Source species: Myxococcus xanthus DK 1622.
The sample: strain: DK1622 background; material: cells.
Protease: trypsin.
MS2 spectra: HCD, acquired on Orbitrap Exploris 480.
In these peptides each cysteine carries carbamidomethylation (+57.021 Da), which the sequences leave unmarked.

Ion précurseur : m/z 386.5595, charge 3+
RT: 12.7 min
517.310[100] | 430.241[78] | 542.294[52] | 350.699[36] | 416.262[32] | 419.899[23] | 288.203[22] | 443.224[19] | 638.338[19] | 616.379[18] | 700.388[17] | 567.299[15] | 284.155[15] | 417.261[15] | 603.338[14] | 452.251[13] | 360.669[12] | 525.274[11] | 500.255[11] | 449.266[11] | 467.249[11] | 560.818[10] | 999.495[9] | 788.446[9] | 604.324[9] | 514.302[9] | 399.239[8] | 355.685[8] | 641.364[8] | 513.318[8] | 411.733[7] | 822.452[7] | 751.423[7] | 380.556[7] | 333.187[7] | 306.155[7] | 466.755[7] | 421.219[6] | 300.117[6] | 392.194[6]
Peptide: KNAEVVTQIR, 0.99
Modified residues: none
Error: +0.2 ppm
Intensity explained: 41%
Backbone bonds with an ion: 5 of 9
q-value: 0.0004
Protein match: Uncharacterized protein (MXAN_4430, Q1D422)
Protein positions: 44-53
Species: Myxococcus xanthus
Order not shown by the fragments: K1-E4, I9-R10
What each peak is: y2 (288.203) | precursor-H2O+++ (380.556) | y3-NH3 (399.239) | y3 (416.262) | b4 (443.224) | y8-H2O++ (449.266) | a5 (514.302) | y4 (517.310) | b5 (542.294) | y5 (616.379) | b6 (641.364)
Probably mixed in: STPHAVQALAHPASR [z=4] - y3 (333.187) | y4 (430.241) | y5 (567.299) | y6 (638.338) | y7 (751.423)